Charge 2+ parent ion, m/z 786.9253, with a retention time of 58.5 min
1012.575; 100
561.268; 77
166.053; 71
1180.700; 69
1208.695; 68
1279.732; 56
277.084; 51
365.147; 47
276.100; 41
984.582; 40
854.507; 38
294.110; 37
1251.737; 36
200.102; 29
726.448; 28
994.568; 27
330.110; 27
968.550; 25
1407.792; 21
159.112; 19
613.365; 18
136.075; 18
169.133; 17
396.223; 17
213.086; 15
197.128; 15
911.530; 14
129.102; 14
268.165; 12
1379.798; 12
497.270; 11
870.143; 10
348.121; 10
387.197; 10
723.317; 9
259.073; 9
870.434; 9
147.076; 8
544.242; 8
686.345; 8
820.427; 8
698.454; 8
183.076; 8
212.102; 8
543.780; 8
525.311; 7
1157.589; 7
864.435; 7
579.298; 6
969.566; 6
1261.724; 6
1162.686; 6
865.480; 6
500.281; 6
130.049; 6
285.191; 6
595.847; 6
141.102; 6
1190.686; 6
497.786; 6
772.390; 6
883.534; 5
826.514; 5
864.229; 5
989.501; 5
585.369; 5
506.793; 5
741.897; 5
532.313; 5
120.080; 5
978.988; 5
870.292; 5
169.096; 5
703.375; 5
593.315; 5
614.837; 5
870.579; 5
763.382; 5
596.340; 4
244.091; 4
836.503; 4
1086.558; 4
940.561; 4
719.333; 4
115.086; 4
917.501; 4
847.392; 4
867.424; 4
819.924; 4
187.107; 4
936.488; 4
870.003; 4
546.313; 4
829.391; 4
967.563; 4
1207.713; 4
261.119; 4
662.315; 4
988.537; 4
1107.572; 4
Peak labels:
y1: 166.05
y2: 294.11
y3: 365.15
y5: 561.27
y6: 662.32
y7: 719.33
y8: 847.39
b3: 387.20
b4: 500.28
b5: 613.37
b6: 726.45
b7: 854.51
b8: 911.53
b9: 1012.58
b9^2+: 506.79
b11: 1208.70
b12: 1279.73
b13: 1407.79
y2-H2O: 276.10
y2-NH3: 277.08
y3-NH3: 348.12
y5-CH4SO: 497.27
y5-NH3: 544.24
y8-H2O: 829.39
b2-H2O: 213.09
b5-NH3: 596.34
b7-H2O: 836.50
b9-H2O: 994.57
b9-H2O^2+: 497.79
b10-H2O^2+: 546.31
b11-H2O: 1190.69
b11-H2O^2+: 595.85
b12-H2O: 1261.72
a5: 585.37
a6: 698.45
a7: 826.51
a8: 883.53
a9: 984.58
a11: 1180.70
a12: 1251.74
a13: 1379.80
PV-CO internal: 169.13
PV internal: 197.13
AQ internal: 200.10
PVA internal: 268.17
PVAQ internal: 396.22
Peptide call: ETRILLQGTPVAQM[Oxidation]
Certainty: 99%
Formula: C67H117N19O22S; Monoisotopic mass: 1571.8341 Da; Error: +1.2 ppm; Explained intensity: 74%; Cleavages seen: 10 of 13; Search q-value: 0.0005; Source protein: Complement C3 (C3, P01024); Protein's organism: Homo sapiens; Observed mass: 1571.836 Da
Probably mixed in: APSLRPKDYEVDATLKSLNNQ [z=3] - y1 147.08, b2 169.10, y2 261.12, b5 525.31, y6 703.38, b8 865.48, y8 917.50, y9 988.54, b10 1157.59

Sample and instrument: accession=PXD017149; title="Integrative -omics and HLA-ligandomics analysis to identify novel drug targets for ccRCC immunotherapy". Species: Homo sapiens. Sample conditions: material: tumor tissue; clinical group: clear cell renal cell carcinoma; extract: HLA class II peptides (Tü39 and L243 immunoprecipitation). Digestion enzyme: none used. Tandem mass spectra were obtained on LTQ Orbitrap by means of HCD fragmentation.